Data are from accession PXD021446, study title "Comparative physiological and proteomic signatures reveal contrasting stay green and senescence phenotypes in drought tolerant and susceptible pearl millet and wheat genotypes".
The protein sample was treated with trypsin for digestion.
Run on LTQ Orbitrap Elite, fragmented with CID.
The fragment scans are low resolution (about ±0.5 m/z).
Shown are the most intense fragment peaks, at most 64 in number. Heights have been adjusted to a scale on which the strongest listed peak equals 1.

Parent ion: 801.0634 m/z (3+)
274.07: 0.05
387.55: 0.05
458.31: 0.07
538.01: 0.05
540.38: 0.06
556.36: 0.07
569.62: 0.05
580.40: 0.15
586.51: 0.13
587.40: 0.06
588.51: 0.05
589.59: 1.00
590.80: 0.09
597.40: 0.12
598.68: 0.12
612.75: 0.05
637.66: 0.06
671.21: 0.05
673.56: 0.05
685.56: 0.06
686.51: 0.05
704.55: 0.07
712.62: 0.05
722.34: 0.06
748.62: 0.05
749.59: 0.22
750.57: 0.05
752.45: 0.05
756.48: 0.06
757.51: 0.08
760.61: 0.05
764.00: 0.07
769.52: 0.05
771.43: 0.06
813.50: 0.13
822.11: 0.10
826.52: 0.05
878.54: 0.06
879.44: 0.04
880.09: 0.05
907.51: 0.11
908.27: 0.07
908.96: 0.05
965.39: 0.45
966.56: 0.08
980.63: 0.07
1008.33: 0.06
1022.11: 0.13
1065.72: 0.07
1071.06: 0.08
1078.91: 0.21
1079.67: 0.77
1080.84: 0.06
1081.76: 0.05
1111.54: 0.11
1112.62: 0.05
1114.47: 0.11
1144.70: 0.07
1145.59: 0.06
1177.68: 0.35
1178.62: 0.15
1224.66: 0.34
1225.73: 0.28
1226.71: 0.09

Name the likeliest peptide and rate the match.
LMDIDSEHLGIPDSEYQAIVR
Conf.: firm, 99%

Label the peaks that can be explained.
y_4	458.31
y_5 +Q	586.51
y_6 +Y	749.59
y_7 +E	878.54
y_10 +PDS	1177.68
y_10²⁺	589.59
y_16²⁺	907.51
y_19²⁺ +DID	1078.91
y_20²⁺ +M	1144.70
b_10	1111.54
b_10²⁺	556.36
b_11 +I	1224.66
b_20²⁺	1114.47
y_10-H2O²⁺	580.40
y_8 or y_17²⁺	965.39
y_5 M+1	587.40
y_6 M+1	750.57
b_10 M+1	1112.62
y_10 M+1	1178.62
b_11 M+1	1225.73

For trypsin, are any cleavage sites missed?
It has none.

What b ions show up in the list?
b10, b11 and b20.